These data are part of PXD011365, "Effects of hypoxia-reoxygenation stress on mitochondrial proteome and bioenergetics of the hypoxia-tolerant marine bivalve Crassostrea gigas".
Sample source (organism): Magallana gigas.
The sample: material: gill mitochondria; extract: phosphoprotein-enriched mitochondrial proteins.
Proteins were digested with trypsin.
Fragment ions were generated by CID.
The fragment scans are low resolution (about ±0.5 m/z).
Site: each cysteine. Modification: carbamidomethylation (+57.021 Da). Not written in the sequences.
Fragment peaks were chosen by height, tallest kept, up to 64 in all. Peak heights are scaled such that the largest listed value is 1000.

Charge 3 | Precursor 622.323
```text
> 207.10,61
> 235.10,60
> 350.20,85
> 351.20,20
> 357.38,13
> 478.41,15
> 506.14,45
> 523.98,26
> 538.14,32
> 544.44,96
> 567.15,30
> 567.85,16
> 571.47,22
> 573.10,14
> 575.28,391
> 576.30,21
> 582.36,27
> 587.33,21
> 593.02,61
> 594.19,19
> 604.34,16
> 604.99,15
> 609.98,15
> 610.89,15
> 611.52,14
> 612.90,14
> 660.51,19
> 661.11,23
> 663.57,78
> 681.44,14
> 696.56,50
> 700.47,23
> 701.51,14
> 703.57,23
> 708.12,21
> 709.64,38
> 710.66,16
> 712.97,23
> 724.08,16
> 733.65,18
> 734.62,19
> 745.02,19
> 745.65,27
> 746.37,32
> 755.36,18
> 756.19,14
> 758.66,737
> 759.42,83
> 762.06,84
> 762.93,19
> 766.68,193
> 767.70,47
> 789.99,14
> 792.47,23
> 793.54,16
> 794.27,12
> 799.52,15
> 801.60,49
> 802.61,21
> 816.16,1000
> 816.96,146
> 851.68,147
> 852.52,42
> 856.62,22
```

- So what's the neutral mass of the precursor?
  By the relation M = (m/z − 1.00728) × 3, M is 1863.947 Da.

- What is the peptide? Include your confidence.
  1. YADPVADLLDKWGVFR 99%

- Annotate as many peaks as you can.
  207.10 a2, 235.10 b2, 350.20 b3, 351.20 b3 13C, 544.44 y14 3+, 758.66 y13 2+, 792.47 y6, 816.16 y14 2+, 851.68 y15 2+

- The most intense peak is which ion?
  Assignment for m/z 816.16: y14 2+, i.e. the last 14 residues (DPVADLLDKWGVFR), charge 2+.

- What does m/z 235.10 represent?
  The identity of the m/z 235.10 peak is b2: the first 2 residues (YA), charge 1+.